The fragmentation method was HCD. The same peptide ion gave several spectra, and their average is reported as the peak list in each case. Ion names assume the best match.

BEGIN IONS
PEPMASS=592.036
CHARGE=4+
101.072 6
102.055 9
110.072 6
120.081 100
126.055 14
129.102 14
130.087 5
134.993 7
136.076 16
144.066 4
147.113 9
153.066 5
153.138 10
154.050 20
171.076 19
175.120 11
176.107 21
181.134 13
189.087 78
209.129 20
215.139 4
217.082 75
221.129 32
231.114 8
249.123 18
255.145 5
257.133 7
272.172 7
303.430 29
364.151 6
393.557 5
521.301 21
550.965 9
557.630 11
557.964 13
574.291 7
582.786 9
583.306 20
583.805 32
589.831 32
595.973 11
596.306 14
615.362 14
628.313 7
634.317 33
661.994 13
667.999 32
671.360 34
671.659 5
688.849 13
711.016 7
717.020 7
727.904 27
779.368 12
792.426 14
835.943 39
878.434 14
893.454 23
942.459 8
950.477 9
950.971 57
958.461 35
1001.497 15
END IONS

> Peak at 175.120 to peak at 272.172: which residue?
Observed 97.052, residue mass 97.053, matched to proline (P).

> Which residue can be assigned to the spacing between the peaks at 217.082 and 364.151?
The spacing of 147.069 matches phenylalanine (F), whose residue mass is 147.068.

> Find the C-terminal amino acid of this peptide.
Arginine, R.

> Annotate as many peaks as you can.
y(1)+ +R: 175.120
y(2)+ +P: 272.172
y(5)+ +PFV: 615.362
y(9)++: 521.301
y(10)++ +H: 589.831
y(10)+++: 393.557
y(11)++ +Y: 671.360
y(12)++ +L: 727.904
y(13)++ +E: 792.426
y(14)++ +S: 835.943
y(14)+++: 557.630
y(15)++ +D: 893.454
y(15)+++: 595.973
y(16)++ +N(deam): 950.971
y(16)+++: 634.317
y(17)++ +T: 1001.497
y(17)+++: 667.999
y(18)+++ +F: 717.020
b(2)+ +SE: 217.082
b(3)+ +F: 364.151
y(2)-NH3+: 255.145
y(16)-NH3++: 942.459
a(2)+: 189.087
int. FT-CO: 221.129
int. FT-H2O: 231.114
int. FT: 249.123
imm(E): 102.055
imm(H): 110.072
imm(F): 120.081
imm(Y): 136.076
y(14)+++ iso1: 557.964
y(15)+++ iso1: 596.306

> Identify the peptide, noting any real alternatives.
SEFTN(deam)DSELYHGNRVPFVPR, secure